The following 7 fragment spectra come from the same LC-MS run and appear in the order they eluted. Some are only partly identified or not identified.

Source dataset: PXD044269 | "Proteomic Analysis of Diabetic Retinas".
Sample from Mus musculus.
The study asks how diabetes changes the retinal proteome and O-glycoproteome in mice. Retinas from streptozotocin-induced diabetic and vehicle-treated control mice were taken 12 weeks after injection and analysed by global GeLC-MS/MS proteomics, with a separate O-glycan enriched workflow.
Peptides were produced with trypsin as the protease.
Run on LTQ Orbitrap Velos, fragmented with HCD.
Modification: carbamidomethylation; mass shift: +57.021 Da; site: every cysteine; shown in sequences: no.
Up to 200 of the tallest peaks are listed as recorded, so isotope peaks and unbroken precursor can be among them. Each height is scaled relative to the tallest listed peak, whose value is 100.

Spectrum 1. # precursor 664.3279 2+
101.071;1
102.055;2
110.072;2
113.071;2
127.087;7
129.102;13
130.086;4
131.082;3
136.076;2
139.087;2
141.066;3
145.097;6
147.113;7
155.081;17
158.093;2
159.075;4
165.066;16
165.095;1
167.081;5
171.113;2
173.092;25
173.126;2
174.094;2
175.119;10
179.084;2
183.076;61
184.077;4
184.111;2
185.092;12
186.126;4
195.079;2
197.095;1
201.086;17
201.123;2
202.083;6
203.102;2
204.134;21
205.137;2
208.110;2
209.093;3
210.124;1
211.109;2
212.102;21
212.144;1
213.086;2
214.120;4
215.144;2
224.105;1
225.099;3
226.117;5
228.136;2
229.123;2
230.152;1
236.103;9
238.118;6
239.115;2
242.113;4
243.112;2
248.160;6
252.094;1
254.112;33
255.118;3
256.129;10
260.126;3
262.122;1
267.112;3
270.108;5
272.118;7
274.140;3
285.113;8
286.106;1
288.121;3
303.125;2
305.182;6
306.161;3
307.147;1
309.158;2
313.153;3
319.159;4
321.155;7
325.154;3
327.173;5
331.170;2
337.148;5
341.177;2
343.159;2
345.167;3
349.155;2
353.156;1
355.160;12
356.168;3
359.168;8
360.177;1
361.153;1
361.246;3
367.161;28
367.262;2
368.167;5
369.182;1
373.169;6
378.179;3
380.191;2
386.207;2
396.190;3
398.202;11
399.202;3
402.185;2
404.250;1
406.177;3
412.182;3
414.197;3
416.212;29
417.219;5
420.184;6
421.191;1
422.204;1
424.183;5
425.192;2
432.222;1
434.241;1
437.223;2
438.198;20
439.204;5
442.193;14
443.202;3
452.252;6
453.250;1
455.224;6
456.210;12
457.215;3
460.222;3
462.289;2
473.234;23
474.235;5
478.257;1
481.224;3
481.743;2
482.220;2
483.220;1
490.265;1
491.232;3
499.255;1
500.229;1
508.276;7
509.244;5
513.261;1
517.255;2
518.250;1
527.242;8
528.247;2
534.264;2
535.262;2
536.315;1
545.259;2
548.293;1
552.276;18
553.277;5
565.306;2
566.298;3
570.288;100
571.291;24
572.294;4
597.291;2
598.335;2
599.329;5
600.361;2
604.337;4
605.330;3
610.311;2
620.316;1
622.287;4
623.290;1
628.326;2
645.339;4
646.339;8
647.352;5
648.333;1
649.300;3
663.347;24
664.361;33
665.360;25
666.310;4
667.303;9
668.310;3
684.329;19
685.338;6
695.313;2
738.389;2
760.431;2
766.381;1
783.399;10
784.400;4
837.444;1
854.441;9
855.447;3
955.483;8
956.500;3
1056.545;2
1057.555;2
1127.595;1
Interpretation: [+42.0106]-ASATTAVNPGPDGK, 90%
Mods: acetylation on the N-terminus
Calculated monoisotopic mass: 1326.6416 Da
Error: -0.2 ppm
Fragment matches: 147.113 (y1), 204.134 (y2), 319.159 (y3), 416.212 (y4), 473.234 (y5), 570.288 (y6), 684.329 (y7), 783.399 (y8), 854.441 (y9), 955.483 (y10), 201.086 (b2), 373.169 (b4), 545.259 (b6), 129.102 (y1-18), 130.086 (y1-17), 398.202 (y4-18), 455.224 (y5-18), 552.276 (y6-18), 667.303 (y7-17), 183.076 (b2-18), 254.112 (b3-18), 355.160 (b4-18), 456.210 (b5-18), 527.242 (b6-18), 173.092 (a2), 127.087 (PG-28 internal), 131.082 (SA-28 internal), 141.066 (SA-18 internal), 155.081 (PG internal), 159.075 (SA internal), 171.113 (AV internal), 185.092 (PD-28 internal), 203.102 (TT internal), 212.102 (NP internal), 213.086 (PD internal), 214.120 (VN internal), 242.113 (SAT-18 internal), 256.129 (ATT-18 internal), 260.126 (SAT internal), 270.108 (GPD internal), 274.140 (ATT internal), 367.161 (PGPD internal), 424.183 (PGPDG internal), 174.094 (a2 isotope), 205.137 (y2 isotope), 255.118 (b3-18 isotope), 368.167 (PGPD internal isotope), 399.202 (y4-18 isotope), 417.219 (y4 isotope), 457.215 (b5-18 isotope), 474.235 (y5 isotope), 528.247 (b6-18 isotope), 553.277 (y6-18 isotope), 571.291 (y6 isotope), 572.294 (y6 2nd isotope), 668.310 (y7-17 isotope), 685.338 (y7 isotope), 784.400 (y8 isotope), 855.447 (y9 isotope)

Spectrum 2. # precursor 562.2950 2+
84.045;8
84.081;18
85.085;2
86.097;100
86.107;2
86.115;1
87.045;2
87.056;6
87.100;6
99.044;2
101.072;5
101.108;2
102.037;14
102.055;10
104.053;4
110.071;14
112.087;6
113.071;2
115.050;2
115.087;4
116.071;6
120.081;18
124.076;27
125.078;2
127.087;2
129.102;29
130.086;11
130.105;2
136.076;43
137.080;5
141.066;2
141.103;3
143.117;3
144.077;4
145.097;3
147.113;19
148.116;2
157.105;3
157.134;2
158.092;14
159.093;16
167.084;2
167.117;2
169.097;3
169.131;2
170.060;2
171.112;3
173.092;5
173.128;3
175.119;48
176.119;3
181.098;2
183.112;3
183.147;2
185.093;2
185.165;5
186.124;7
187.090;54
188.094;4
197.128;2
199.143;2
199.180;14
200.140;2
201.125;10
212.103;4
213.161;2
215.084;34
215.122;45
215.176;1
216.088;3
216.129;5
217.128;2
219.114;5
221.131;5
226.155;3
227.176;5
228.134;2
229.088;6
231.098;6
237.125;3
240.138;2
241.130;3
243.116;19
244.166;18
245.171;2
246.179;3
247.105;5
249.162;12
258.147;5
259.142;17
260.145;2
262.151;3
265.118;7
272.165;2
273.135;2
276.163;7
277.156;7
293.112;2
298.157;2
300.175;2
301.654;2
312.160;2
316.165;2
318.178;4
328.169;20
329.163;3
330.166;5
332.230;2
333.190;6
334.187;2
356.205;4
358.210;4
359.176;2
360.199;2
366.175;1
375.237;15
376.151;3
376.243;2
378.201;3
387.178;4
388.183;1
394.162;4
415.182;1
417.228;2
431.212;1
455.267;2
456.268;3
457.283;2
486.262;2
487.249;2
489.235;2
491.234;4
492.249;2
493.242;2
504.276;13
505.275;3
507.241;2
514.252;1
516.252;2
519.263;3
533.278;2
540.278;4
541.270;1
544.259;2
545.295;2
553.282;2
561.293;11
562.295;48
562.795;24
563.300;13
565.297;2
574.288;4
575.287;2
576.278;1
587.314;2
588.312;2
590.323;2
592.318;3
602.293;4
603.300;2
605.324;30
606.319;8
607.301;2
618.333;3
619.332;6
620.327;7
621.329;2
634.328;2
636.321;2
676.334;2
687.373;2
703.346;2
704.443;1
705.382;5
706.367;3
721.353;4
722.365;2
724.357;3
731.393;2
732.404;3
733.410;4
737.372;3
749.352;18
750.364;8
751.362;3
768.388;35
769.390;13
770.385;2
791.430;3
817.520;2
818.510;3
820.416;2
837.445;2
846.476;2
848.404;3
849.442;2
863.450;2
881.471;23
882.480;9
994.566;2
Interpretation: unassigned

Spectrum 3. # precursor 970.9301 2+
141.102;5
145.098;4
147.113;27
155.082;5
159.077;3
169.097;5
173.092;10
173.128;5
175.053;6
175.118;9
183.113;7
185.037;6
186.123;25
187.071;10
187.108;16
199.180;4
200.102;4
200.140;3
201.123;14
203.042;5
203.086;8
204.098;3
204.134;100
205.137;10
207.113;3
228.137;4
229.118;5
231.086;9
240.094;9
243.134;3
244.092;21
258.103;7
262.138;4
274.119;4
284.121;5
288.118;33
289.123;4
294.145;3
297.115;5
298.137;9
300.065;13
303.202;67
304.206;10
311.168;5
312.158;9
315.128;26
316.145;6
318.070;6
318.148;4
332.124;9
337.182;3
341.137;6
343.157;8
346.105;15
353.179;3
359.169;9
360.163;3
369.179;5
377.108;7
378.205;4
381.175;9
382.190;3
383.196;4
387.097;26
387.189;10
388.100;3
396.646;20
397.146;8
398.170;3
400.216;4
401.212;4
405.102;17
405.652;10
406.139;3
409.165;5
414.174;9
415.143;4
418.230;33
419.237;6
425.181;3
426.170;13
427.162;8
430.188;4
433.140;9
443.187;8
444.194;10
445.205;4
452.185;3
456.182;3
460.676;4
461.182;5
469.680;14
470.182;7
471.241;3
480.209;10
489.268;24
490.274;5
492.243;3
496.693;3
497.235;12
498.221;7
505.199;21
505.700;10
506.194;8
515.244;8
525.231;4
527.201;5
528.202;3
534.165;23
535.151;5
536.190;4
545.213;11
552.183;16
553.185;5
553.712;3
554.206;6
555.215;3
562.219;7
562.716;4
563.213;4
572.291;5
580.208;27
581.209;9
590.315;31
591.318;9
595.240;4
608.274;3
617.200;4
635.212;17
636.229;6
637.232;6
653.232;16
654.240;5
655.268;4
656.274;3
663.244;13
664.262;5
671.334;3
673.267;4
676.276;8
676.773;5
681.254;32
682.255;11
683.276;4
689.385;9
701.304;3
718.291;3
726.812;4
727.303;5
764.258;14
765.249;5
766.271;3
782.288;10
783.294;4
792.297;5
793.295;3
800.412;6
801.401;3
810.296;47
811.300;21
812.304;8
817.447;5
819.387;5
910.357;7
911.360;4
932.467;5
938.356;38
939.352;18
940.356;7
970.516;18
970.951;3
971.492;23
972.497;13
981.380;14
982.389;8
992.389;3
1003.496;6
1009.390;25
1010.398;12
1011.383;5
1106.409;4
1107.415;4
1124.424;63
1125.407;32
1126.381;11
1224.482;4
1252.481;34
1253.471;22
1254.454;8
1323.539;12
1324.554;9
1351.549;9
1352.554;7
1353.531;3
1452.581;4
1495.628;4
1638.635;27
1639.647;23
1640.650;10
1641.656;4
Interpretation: M[+15.9949]TD[-18.0106]SFTEQADQVTADVGK, 30%; alternatively M[+15.9949]TDSFT[-18.0106]EQADQVTADVGK, 25%; alternatively M[+15.9949]T[-18.0106]DSFTEQADQVTADVGK, 15%; alternatively M[+15.9949]TDS[-18.0106]FTEQADQVTADVGK, 10%; alternatively anything else, 20%
Localization is not certain.
Fragment matches (best match): 147.113 (y1), 204.134 (y2), 303.202 (y3), 418.230 (y4), 489.268 (y5), 590.315 (y6), 689.385 (y7), 817.447 (y8), 932.467 (y9), 1003.496 (y10), 346.105 (b3), 433.140 (b4), 580.208 (b5), 681.254 (b6), 810.296 (b7), 938.356 (b8), 1009.390 (b9), 1124.424 (b10), 1252.481 (b11), 1351.549 (b12), 1452.581 (b13), 186.123 (y2-18), 187.108 (y2-17), 400.216 (y4-18), 800.412 (y8-17), 663.244 (b6-18), 1106.409 (b10-18), 910.357 (a8), 1224.482 (a11), 145.098 (TA-28 internal), 155.082 (TA-18 internal), 159.077 (AD-28 internal), 173.092 (TA internal), 173.128 (VT-28 internal), 183.113 (VT-18 internal), 187.071 (AD internal), 200.102 (QA internal), 200.140 (QV-28 internal), 201.123 (VT internal), 228.137 (QV internal), 244.092 (DQ internal), 288.118 (TAD internal), 315.128 (QAD internal), 332.124 (D[-18.0106]SF internal), 387.189 (VTAD internal), 443.187 (QADQ internal), 205.137 (y2 isotope), 289.123 (TAD internal isotope), 304.206 (y3 isotope), 419.237 (y4 isotope), 490.274 (y5 isotope), 581.209 (b5 isotope), 591.318 (y6 isotope), 682.255 (b6 isotope), 811.300 (b7 isotope), 812.304 (b7 2nd isotope), 911.360 (a8 isotope), 939.352 (b8 isotope), 940.356 (b8 2nd isotope), 1010.398 (b9 isotope), 1107.415 (b10-18 isotope), 1352.554 (b12 isotope)

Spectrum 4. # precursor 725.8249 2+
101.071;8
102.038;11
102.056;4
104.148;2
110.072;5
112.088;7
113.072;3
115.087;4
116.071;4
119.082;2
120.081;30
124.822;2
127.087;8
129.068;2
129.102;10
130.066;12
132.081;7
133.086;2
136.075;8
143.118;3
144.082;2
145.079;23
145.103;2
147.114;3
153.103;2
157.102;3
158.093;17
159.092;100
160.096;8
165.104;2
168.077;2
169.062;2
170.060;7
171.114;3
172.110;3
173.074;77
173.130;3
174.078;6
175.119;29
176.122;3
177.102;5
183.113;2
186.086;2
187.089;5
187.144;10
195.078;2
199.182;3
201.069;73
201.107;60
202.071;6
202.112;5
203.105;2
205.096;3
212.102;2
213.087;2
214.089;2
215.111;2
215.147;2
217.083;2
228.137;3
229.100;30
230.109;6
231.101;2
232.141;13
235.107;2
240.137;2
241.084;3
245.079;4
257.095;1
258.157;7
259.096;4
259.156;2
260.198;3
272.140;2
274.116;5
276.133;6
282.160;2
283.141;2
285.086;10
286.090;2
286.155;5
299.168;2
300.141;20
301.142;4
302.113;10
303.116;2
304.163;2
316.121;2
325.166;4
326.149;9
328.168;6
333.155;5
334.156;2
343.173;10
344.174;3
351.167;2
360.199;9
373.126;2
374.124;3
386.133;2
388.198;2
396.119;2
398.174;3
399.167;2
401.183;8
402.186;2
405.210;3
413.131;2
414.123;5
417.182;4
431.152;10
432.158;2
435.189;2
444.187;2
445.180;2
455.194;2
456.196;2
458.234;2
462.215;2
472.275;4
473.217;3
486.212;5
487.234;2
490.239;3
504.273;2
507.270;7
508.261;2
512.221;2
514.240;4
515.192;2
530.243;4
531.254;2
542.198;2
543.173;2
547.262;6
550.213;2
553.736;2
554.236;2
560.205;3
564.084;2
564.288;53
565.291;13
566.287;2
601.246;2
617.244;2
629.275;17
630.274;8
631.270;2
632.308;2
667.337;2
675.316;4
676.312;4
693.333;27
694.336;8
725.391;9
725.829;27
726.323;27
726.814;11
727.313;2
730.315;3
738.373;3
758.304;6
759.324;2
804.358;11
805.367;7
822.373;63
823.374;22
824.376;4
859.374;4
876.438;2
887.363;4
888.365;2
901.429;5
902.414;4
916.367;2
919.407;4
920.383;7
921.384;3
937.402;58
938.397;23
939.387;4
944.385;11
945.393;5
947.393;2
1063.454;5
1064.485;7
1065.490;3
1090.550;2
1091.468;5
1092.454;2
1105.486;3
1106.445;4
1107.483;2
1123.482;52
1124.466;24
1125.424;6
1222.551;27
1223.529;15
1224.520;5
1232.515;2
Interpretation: unidentified

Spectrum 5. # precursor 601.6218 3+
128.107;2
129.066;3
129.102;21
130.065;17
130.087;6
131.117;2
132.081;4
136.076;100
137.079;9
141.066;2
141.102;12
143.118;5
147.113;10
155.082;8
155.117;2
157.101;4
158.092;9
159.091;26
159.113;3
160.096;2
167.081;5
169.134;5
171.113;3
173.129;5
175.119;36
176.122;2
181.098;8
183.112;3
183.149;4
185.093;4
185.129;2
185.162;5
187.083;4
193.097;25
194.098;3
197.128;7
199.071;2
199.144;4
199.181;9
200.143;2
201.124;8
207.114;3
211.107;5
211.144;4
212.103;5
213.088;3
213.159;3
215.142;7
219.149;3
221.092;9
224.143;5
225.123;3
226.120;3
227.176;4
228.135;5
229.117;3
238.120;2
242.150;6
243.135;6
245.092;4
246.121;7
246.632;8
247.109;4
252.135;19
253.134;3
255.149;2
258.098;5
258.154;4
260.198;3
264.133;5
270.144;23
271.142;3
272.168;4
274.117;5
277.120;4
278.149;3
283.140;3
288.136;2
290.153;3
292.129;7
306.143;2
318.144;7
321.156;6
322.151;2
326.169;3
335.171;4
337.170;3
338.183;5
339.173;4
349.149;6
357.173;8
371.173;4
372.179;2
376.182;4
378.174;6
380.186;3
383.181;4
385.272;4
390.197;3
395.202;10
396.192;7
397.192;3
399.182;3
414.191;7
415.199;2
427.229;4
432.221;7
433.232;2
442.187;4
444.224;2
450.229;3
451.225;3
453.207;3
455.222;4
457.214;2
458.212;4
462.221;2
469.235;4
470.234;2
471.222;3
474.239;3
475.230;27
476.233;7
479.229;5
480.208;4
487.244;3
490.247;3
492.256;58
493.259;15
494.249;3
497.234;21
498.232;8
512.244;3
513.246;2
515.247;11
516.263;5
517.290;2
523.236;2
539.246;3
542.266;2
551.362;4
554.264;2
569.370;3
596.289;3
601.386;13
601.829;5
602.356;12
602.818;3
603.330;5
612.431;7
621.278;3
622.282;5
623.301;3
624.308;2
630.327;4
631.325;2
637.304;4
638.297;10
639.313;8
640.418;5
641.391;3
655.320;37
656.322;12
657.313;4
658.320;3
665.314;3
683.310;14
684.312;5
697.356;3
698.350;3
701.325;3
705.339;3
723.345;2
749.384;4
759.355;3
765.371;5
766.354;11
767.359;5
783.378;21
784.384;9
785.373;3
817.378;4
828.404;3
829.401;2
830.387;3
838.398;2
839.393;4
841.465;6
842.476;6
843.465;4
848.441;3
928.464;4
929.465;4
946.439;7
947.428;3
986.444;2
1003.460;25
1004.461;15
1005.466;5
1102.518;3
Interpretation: [+42.0106]-VQSGTWVGYQYPGYR, 90%
Mods: acetylation on the N-terminus
Calculated monoisotopic mass: 1801.8424 Da
Error: +0.7 ppm
Fragment matches: 175.119 (y1), 338.183 (y2), 395.202 (y3), 492.256 (y4), 246.632 (y4^2), 655.320 (y5), 783.378 (y6), 946.439 (y7), 1003.460 (y8), 270.144 (b2), 357.173 (b3), 515.247 (b5), 701.325 (b6), 158.092 (y1-17), 321.156 (y2-17), 378.174 (y3-17), 475.230 (y4-17), 238.120 (y4-17^2), 638.297 (y5-17), 766.354 (y6-17), 986.444 (y8-17), 252.135 (b2-18), 396.192 (b4-18), 497.234 (b5-18), 683.310 (b6-18), 242.150 (a2), 155.082 (PG internal), 193.097 (GY-28 internal), 221.092 (GY internal), 264.133 (YQ-28 internal), 288.136 (TW internal), 292.129 (YQ internal), 318.144 (YPG internal), 349.149 (GYQ internal), 444.224 (GTWV internal), 136.076 (imm Y), 159.091 (imm W), 137.079 (imm Y isotope), 160.096 (imm W isotope), 176.122 (y1 isotope), 194.098 (GY-28 internal isotope), 397.192 (b4-18 isotope), 476.233 (y4-17 isotope), 493.259 (y4 isotope), 656.322 (y5 isotope), 684.312 (b6-18 isotope), 767.359 (y6-17 isotope), 784.384 (y6 isotope), 1004.461 (y8 isotope), 1005.466 (y8 2nd isotope)

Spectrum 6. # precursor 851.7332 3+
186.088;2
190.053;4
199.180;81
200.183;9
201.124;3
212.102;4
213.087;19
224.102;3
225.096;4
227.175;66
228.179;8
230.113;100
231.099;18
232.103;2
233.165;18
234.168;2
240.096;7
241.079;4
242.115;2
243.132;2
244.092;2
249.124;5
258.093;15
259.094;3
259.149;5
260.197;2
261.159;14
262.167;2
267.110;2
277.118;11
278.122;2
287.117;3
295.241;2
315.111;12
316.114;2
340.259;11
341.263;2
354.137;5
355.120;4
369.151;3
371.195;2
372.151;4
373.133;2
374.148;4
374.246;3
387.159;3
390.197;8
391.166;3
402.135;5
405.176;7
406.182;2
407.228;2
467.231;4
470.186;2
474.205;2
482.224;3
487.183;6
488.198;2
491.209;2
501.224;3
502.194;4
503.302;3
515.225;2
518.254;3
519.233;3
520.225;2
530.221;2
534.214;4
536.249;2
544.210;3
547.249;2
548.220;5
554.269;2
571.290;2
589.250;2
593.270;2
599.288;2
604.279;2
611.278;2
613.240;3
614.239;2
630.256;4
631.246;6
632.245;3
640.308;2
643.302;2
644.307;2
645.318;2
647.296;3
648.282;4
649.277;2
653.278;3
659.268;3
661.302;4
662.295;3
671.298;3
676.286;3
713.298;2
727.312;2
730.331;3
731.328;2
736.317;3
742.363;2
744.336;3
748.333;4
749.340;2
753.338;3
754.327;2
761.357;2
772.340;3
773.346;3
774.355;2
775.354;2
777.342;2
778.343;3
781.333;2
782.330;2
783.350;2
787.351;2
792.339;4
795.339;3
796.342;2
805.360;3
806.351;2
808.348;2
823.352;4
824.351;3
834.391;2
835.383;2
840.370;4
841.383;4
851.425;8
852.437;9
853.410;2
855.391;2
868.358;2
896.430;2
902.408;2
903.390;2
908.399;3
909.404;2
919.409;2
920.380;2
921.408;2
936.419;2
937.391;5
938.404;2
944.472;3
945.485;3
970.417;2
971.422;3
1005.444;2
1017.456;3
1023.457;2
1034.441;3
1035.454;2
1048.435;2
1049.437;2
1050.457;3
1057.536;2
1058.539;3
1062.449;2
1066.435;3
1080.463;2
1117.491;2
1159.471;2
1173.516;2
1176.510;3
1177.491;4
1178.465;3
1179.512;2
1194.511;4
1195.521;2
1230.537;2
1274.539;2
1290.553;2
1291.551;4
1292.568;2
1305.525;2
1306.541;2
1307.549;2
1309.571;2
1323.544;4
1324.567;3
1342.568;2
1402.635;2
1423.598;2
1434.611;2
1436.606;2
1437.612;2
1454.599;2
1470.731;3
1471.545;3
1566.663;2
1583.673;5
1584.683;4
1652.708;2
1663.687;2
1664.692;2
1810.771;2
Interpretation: IIIFEQENFQGHSHELSGPCPN, 90%
Mods: only the fixed ones
Calculated monoisotopic mass: 2552.1754 Da
Error: +0.9 ppm
Fragment matches: 230.113 (y2), 544.210 (y5), 631.246 (y6), 744.336 (y7), 1291.551 (y12), 1566.663 (y14), 227.175 (b2), 340.259 (b3), 212.102 (y2-18), 213.087 (y2-17), 613.240 (y6-18), 727.312 (y7-17), 1274.539 (y12-17), 1663.687 (y15-17), 896.430 (b15-18^2), 199.180 (a2), 186.088 (QG internal), 201.124 (LS internal), 224.102 (SGP-18 internal), 225.096 (HS internal), 233.165 (IF-28 internal), 242.115 (SGP internal), 243.132 (EL internal), 244.092 (EN internal), 249.124 (FE-28 internal), 261.159 (IF internal), 267.110 (HE internal), 277.118 (FE internal), 315.111 (GPC internal), 372.151 (QEN internal), 374.246 (IIF internal), 405.176 (FEQ internal), 200.183 (a2 isotope), 228.179 (b2 isotope), 234.168 (IF-28 internal isotope), 278.122 (FE internal isotope), 316.114 (GPC internal isotope), 341.263 (b3 isotope), 406.182 (FEQ internal isotope), 614.239 (y6-18 isotope), 632.245 (y6 isotope), 1664.692 (y15-17 isotope)

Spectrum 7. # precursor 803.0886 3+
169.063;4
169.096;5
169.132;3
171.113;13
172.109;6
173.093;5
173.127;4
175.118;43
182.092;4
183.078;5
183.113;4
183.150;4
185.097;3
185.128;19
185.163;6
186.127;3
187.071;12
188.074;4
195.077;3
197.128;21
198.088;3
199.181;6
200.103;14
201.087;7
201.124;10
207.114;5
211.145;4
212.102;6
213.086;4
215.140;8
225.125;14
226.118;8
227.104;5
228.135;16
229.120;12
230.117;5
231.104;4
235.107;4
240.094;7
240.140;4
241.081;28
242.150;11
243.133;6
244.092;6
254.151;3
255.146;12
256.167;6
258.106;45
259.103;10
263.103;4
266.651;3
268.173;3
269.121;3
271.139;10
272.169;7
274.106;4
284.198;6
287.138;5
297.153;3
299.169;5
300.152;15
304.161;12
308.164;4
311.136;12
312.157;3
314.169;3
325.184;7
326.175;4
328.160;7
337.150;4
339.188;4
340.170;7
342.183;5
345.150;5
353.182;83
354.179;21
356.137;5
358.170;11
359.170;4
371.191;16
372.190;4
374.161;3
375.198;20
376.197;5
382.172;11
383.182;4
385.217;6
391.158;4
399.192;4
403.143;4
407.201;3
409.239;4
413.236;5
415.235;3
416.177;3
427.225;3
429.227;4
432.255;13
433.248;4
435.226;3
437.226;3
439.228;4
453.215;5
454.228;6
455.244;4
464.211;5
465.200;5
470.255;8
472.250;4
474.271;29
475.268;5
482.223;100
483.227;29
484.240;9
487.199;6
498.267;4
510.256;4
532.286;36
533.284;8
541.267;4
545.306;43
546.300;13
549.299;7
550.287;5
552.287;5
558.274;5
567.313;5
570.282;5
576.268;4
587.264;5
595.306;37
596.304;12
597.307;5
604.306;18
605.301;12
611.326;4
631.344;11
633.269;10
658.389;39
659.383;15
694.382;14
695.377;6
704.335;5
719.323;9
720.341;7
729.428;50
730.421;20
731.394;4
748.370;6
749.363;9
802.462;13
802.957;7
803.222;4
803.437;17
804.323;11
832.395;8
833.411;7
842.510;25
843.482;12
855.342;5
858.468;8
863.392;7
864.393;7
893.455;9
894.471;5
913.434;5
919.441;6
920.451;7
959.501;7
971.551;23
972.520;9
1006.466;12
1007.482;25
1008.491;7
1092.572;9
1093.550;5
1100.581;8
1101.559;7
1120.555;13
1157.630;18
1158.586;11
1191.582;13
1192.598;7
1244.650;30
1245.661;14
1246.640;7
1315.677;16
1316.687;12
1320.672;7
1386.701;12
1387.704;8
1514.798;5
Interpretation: no confident match